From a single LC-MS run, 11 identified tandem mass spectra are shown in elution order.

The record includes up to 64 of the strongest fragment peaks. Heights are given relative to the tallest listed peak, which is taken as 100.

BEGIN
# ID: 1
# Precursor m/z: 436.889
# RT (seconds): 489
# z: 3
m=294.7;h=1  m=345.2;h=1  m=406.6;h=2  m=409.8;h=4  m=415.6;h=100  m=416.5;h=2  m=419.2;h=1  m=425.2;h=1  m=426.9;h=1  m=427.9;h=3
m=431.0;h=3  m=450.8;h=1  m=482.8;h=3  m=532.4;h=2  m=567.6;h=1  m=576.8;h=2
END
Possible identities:
1. [TMT6plex]-DSRSGSPM[Oxidation]AR (probable)
Backbone bonds with an ion: 1 of 9
Fragment annotation: 482.8 [y(9)^2]

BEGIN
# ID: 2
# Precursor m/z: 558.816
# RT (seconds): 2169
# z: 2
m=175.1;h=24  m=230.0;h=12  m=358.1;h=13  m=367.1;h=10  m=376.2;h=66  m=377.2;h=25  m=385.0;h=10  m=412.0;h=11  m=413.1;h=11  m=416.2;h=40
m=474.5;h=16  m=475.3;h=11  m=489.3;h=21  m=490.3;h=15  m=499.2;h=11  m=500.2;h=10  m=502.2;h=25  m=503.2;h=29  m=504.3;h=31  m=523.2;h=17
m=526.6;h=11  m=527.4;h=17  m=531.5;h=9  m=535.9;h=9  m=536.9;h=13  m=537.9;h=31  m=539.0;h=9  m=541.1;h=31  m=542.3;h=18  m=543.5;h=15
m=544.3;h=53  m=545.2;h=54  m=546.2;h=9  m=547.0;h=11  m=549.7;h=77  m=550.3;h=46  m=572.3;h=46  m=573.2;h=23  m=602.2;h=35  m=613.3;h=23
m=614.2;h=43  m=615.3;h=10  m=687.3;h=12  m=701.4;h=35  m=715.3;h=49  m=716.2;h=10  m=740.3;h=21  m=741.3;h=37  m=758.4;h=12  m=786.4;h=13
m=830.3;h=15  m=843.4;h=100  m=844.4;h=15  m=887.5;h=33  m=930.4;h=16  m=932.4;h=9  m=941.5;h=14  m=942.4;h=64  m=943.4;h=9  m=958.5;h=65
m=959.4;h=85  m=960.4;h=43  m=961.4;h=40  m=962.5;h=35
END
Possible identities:
1. [TMT6plex]-GEEGIQVR (confident)
Backbone bonds with an ion: 7 of 7
Fragment annotation: 843.4 [b(6)], 549.7 [precursor-H2O^2], 942.4 [b(7)], 545.2 [b(3)], 715.3 [b(5)], 572.3 [y(5)], 416.2 [b(2)], 701.4 [y(6)], 602.2 [b(4)], 175.1 [y(1)], 573.2 [y(5) M+1], 844.4 [b(6) M+1], 830.3 [y(7)], 687.3 [a(5)], 716.2 [b(5) M+1], 943.4 [b(7) M+1], 546.2 [b(3) M+1]

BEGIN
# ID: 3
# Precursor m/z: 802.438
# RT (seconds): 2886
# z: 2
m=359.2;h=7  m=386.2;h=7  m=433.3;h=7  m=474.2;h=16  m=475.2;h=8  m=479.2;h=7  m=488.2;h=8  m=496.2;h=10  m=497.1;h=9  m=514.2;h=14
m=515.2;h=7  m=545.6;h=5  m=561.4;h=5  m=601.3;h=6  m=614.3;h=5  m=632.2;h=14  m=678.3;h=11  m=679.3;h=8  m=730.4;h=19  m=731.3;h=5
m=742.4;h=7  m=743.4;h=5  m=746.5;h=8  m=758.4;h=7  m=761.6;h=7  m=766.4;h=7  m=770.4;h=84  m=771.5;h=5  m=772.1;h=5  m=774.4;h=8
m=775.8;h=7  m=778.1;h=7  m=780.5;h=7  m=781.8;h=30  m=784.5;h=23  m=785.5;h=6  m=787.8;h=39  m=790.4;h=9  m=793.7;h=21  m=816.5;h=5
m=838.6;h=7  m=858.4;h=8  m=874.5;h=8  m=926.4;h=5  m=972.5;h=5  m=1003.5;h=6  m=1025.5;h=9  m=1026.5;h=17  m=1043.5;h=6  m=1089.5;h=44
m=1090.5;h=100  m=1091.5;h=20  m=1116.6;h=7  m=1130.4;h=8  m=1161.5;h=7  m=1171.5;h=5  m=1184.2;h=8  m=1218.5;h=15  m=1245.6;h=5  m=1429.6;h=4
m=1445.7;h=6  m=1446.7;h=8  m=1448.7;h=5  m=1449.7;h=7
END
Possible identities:
1. [TMT6plex]-EELEQNAQGK[TMT6plex] (confident)
Backbone bonds with an ion: 8 of 9
Fragment annotation: 793.7 [precursor-H2O^2], 730.4 [b(4)], 1026.5 [b(7)-NH3], 632.2 [y(4)], 1025.5 [b(7)-H2O], 746.5 [y(5)], 488.2 [b(2)], 858.4 [b(5)], 874.5 [y(6)], 1116.6 [y(8)], 433.3 [y(2)], 1003.5 [y(7)], 1043.5 [b(7)], 601.3 [b(3)], 972.5 [b(6)], 1245.6 [y(9)], 731.3 [b(4) M+1], 561.4 [y(3)], 1171.5 [b(8)]

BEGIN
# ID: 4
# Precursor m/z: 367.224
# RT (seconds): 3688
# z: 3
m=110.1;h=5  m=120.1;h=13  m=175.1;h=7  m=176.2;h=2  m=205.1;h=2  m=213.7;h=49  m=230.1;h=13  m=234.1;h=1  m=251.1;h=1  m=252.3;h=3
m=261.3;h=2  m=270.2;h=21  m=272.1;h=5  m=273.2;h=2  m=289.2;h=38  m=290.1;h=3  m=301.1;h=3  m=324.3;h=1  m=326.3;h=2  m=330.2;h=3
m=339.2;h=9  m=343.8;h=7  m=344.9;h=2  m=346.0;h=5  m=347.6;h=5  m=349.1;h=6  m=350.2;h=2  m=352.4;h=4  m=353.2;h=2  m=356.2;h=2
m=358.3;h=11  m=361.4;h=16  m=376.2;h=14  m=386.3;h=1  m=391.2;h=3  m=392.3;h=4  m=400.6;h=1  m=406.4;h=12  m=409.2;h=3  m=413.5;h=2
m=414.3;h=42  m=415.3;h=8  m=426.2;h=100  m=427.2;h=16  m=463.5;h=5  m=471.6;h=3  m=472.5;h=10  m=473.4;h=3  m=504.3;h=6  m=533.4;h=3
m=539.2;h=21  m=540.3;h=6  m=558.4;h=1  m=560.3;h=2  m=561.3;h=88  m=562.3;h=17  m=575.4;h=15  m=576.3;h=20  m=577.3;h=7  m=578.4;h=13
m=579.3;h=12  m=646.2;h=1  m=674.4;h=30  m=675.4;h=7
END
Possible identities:
1. [TMT6plex]-ALFLHNR (confident)
Backbone bonds with an ion: 6 of 6
Fragment annotation: 426.2 [y(3)], 561.3 [b(3)], 213.7 [y(3)^2], 414.3 [b(2)], 289.2 [y(2)], 674.4 [b(4)], 270.2 [y(4)^2], 539.2 [y(4)], 562.3 [b(3) M+1], 361.4 [precursor-H2O^3], 427.2 [y(3) M+1], 120.1 [imm(F)], 406.4 [b(5)^2], 415.3 [b(2) M+1], 343.8 [y(5)^2], 175.1 [y(1)], 675.4 [b(4) M+1], 540.3 [y(4) M+1], 110.1 [imm(H)], 463.5 [b(6)^2], 272.1 [y(2)-NH3], 409.2 [y(3)-NH3], 301.1 [b(1)], 533.4 [a(3)]

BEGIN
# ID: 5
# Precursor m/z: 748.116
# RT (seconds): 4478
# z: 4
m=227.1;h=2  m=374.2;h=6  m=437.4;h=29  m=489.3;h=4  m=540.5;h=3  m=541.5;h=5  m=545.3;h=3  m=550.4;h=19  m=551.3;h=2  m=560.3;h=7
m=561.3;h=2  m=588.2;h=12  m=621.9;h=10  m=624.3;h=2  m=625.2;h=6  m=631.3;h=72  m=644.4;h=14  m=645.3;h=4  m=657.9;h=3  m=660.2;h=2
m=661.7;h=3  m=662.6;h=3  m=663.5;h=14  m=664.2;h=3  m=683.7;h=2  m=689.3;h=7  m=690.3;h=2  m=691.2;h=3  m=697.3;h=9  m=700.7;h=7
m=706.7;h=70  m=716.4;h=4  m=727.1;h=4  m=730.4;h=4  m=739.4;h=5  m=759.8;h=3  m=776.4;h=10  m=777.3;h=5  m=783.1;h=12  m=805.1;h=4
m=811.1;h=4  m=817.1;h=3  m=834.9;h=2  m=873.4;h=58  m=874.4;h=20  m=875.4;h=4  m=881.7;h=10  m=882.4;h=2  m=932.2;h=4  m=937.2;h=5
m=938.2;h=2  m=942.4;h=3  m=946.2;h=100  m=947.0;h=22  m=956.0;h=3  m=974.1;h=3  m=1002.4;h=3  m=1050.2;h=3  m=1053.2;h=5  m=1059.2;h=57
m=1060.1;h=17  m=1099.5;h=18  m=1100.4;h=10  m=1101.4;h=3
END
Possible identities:
1. [TMT6plex]-ELGDIQGHSRPVNEEPEPSEADAAGR (confident)
Backbone bonds with an ion: 13 of 25
Fragment annotation: 946.2 [b(15)^2], 631.3 [b(15)^3], 706.7 [b(17)^3], 873.4 [y(9)], 1059.2 [b(17)^2], 437.4 [y(9)^2], 874.4 [y(9) M+1], 550.4 [y(11)^2], 1099.5 [y(11)], 663.5 [b(16)^3], 644.4 [b(4)], 588.2 [b(14)^3], 783.1 [y(22)^3], 776.4 [y(8)], 1100.4 [y(11) M+1], 881.7 [b(14)^2], 560.3 [y(6)], 689.3 [y(7)], 374.2 [y(4)], 777.3 [y(8) M+1], 1053.2 [y(20)^2], 489.3 [y(5)], 645.3 [b(4) M+1], 817.1 [b(13)^2], 956.0 [y(18)^2], 1002.4 [y(10)], 690.3 [y(7) M+1], 561.3 [y(6) M+1]

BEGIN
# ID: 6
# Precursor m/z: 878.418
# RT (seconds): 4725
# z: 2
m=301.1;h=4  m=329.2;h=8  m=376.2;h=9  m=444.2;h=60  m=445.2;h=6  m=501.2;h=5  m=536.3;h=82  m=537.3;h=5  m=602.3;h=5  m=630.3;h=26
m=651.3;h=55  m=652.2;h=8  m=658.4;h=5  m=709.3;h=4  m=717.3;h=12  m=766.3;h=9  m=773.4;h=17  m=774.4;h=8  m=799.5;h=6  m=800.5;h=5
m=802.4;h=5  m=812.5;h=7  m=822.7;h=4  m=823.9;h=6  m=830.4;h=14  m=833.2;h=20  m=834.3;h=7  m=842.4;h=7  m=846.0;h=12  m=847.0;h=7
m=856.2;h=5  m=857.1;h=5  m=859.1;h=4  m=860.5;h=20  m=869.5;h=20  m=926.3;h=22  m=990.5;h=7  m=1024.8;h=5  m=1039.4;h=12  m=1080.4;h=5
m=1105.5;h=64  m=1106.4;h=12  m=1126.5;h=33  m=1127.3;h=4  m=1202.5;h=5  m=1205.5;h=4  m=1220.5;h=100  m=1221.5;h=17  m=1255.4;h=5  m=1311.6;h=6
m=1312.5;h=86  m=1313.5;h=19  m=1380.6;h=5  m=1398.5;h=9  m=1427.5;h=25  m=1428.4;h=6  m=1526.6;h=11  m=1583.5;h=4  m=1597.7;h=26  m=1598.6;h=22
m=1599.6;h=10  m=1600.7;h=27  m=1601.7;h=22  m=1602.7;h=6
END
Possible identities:
1. [TMT6plex]-VDGESLC[Carbamidomethyl]DDC[Carbamidomethyl]K[TMT6plex] (confident)
Backbone bonds with an ion: 10 of 10
Fragment annotation: 1220.5 [b(9)], 1312.5 [y(9)], 536.3 [y(2)], 1105.5 [b(8)], 444.2 [b(2)], 651.3 [y(3)], 1126.5 [y(7)], 630.3 [b(4)], 1427.5 [y(10)], 926.3 [y(5)], 869.5 [precursor-H2O^2], 1313.5 [y(9) M+1], 1221.5 [b(9) M+1], 830.4 [b(6)], 1039.4 [y(6)], 1106.4 [b(8) M+1], 717.3 [b(5)], 766.3 [y(4)], 376.2 [y(1)], 652.2 [y(3) M+1], 329.2 [b(1)], 990.5 [b(7)], 812.5 [b(6)-H2O], 445.2 [b(2) M+1], 1428.4 [y(10) M+1], 537.3 [y(2) M+1], 1202.5 [b(9)-H2O], 802.4 [a(6)], 1380.6 [b(10)], 501.2 [b(3)], 1255.4 [y(8)], 602.3 [a(4)], 301.1 [a(1)], 1127.3 [y(7) M+1]

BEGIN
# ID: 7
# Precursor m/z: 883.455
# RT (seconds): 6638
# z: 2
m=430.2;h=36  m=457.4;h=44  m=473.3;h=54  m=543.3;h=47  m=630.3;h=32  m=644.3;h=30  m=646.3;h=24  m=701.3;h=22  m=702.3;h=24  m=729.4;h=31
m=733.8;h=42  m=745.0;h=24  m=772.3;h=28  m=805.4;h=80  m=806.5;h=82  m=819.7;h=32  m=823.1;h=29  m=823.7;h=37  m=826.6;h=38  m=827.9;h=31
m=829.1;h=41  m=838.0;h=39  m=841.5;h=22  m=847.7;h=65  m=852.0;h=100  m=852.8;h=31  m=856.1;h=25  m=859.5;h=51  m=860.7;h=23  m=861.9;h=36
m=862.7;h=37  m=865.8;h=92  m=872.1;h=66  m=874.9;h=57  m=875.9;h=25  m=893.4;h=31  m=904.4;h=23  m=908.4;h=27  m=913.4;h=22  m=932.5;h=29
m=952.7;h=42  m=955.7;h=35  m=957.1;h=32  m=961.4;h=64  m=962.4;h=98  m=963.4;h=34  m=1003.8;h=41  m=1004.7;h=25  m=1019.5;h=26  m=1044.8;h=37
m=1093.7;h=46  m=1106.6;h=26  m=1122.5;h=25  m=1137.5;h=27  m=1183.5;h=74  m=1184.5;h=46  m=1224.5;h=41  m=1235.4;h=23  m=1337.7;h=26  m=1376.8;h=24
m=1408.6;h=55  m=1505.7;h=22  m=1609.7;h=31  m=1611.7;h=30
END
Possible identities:
1. [TMT6plex]-EALSSEDSTLLESR (probable)
Backbone bonds with an ion: 4 of 13
Fragment annotation: 805.4 [y(7)], 961.4 [b(7)], 543.3 [b(3)], 430.2 [b(2)], 630.3 [b(4)], 701.3 [y(6)-NH3]

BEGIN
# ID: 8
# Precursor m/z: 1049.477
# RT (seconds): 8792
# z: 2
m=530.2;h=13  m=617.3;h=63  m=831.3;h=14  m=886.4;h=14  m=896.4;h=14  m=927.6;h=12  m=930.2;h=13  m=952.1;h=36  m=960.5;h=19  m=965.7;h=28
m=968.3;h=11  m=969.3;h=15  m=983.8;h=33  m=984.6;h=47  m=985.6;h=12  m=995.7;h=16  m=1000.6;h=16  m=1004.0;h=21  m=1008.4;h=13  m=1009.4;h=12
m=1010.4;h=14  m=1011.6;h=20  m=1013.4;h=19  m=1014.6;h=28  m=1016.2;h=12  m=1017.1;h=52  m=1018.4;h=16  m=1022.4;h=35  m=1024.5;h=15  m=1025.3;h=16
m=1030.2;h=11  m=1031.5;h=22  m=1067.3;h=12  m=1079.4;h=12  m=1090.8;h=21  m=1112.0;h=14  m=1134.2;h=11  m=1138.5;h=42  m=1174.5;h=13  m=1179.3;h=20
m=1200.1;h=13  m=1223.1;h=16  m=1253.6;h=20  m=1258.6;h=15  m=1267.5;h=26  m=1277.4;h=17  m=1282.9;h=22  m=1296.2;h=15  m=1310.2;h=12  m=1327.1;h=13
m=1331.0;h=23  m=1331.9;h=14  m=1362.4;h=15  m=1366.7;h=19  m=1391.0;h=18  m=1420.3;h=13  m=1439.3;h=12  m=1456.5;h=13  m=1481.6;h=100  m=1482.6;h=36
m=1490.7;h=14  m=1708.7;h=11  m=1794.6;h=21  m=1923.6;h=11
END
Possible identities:
1. [TMT6plex]-C[Carbamidomethyl]SMQC[Carbamidomethyl]LEEVDALEER (confident)
Backbone bonds with an ion: 9 of 14
Fragment annotation: 1481.6 [b(10)], 617.3 [y(5)], 1138.5 [b(7)], 1482.6 [b(10) M+1], 1267.5 [b(8)], 1794.6 [b(13)], 960.5 [y(8)], 1366.7 [b(9)], 831.3 [y(7)], 896.4 [b(5)], 1490.7 [y(12)], 1009.4 [b(6)], 1708.7 [y(14)]

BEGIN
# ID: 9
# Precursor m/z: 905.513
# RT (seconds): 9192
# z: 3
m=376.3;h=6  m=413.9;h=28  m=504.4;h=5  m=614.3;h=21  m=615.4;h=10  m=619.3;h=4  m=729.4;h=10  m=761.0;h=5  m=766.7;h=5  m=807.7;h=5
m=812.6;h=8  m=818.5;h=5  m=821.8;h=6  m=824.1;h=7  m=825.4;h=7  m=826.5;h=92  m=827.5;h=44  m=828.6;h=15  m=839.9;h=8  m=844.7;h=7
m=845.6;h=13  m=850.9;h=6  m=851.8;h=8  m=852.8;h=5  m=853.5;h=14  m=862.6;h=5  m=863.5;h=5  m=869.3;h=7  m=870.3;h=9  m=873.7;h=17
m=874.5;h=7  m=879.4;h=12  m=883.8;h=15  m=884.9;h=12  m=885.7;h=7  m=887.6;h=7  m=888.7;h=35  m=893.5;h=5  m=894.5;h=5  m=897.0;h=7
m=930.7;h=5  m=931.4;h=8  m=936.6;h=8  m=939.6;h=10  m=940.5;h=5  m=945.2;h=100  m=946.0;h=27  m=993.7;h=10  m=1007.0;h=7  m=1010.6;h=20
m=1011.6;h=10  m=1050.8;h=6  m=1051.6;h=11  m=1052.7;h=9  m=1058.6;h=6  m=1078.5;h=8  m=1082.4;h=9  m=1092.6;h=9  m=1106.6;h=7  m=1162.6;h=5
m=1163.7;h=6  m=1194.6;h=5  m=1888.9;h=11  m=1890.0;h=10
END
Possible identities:
1. [TMT6plex]-RLDPDAIPSPQLNELPPQQK[TMT6plex] (confident)
Backbone bonds with an ion: 8 of 19
Fragment annotation: 945.2 [y(15)^2 or b(15)^2], 826.5 [y(5) or b(5)], 888.7 [b(14)^2], 413.9 [b(5)^2 or y(5)^2], 614.3 [b(3)], 1010.6 [b(7)], 879.4 [b(6)-H2O or b(14)-H2O^2], 1888.9 [b(15) or y(15)], 1011.6 [b(7) M+1], 729.4 [y(4)], 939.6 [y(6)], 615.4 [b(3) M+1], 993.7 [b(16)^2 or y(16)-H2O^2], 1106.6 [b(18)^2], 824.1 [b(13)^2], 376.3 [y(1)], 1194.6 [b(9)], 940.5 [y(6) M+1], 761.0 [y(11)^2], 504.4 [y(2)]

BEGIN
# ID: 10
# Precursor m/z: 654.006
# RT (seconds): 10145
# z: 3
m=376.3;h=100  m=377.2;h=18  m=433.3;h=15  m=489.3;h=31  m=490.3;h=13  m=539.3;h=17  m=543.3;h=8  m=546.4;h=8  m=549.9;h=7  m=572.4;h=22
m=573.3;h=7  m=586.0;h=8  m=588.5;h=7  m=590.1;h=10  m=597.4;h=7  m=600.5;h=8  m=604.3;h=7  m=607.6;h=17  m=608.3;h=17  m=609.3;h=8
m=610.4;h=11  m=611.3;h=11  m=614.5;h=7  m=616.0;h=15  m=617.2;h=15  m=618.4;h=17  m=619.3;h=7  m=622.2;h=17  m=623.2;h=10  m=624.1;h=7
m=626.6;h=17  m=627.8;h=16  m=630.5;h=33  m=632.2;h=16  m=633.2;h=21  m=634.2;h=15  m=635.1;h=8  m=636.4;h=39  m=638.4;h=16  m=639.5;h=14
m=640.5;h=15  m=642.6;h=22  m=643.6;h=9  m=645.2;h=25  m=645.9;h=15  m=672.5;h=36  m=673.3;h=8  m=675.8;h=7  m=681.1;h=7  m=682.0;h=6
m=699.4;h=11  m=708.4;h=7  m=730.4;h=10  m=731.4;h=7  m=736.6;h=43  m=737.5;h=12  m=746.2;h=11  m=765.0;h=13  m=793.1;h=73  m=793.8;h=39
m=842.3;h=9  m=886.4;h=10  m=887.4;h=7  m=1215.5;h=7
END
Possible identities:
1. [Acetyl]-GEMEQLRQEAEQLK[TMT6plex] (confident)
Backbone bonds with an ion: 6 of 13
Fragment annotation: 376.3 [y(1)], 793.1 [b(13)^2], 736.6 [y(10)^2 or b(12)^2], 672.5 [y(9)^2 or b(11)^2], 489.3 [y(2)], 572.4 [b(9)^2], 377.2 [y(1) M+1], 617.2 [b(5)], 616.0 [y(8)^2], 490.3 [y(2) M+1], 886.4 [b(7)], 730.4 [b(6)], 887.4 [b(7) M+1]

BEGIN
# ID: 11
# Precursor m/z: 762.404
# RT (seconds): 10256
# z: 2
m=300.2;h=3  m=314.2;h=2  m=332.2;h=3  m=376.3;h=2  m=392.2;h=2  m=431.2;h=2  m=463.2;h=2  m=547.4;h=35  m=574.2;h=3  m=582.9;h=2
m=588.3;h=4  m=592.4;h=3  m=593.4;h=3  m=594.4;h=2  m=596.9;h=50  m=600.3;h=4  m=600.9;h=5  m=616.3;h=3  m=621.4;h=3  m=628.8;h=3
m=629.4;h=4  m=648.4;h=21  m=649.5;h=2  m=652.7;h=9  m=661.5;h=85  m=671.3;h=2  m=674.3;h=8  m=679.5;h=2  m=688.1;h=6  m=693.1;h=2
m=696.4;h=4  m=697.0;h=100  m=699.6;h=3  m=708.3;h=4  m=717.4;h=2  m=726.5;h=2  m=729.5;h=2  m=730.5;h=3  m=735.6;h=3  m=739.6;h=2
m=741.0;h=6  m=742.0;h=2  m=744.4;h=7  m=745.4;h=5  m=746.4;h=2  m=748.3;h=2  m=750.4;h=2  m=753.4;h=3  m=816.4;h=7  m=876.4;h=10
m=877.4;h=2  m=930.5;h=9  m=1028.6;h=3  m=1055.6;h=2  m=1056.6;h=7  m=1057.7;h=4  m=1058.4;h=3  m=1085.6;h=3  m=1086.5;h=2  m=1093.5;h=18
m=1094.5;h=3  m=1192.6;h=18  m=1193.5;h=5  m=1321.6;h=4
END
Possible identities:
1. [TMT6plex]-TGM[Oxidation]LPANYVEAI (confident)
Backbone bonds with an ion: 7 of 11
Fragment annotation: 648.4 [b(4)], 1192.6 [b(9)], 1093.5 [b(8)], 876.4 [y(8)], 930.5 [b(7)], 816.4 [b(6)], 745.4 [b(5)], 708.3 [y(6)], 1321.6 [b(10)], 1094.5 [b(8) M+1], 753.4 [precursor-H2O^2], 332.2 [y(3)], 649.5 [b(4) M+1], 431.2 [y(4)], 746.4 [b(5) M+1], 877.4 [y(8) M+1], 717.4 [a(5)], 314.2 [y(3)-H2O]

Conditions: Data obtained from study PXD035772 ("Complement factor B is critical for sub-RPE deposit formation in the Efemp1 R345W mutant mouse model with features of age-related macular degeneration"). Species sampled: Mus musculus. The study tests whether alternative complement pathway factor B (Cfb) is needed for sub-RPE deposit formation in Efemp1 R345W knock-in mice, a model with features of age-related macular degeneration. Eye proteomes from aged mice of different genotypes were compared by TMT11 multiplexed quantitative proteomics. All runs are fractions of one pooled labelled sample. Protease: trypsin. Tandem mass spectra were obtained on Orbitrap Fusion Lumos by means of CID fragmentation. MS2 resolution: low (0.5 m/z tolerance).